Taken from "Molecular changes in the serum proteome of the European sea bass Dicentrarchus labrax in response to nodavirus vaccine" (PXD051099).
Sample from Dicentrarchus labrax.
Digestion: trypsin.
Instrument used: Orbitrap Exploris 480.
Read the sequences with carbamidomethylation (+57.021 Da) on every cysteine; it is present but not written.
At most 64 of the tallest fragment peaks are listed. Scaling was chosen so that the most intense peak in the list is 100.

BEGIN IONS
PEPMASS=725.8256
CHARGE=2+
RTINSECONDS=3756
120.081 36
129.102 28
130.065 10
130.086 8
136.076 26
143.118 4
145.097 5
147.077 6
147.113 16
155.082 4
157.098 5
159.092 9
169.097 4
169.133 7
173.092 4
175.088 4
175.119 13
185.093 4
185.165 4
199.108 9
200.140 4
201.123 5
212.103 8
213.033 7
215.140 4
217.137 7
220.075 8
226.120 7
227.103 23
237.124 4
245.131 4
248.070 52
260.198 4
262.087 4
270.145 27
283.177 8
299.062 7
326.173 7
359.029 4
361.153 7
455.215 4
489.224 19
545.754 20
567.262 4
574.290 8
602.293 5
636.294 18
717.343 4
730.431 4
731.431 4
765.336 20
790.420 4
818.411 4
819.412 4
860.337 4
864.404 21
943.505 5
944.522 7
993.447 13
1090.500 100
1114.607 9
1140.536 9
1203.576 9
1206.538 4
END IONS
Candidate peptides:
- SCLPEVEFPCGR 99%
Mods: only the fixed ones
Monoisotopic mass: 1449.6381 Da
Error: -1.0 ppm
Intensity explained: 55%
Bonds covered: 8 of 11
Taxon: Dicentrarchus labrax
Neutral mass: 1449.637 Da
Assigned peaks:
ion	m/z
imm F	120.081
y1	175.119
int(PE-CO)	199.108
a2	220.075
int(PE)	227.103
int(FP)	245.131
b2	248.070
int(PEV)	326.173
b3	361.153
int(PEVE)	455.215
y4	489.224
y9(2+)	545.754
y10(2+)	602.293
y5	636.294
y6	765.336
y7	864.404
y8	993.447
y9	1090.500
y10	1203.576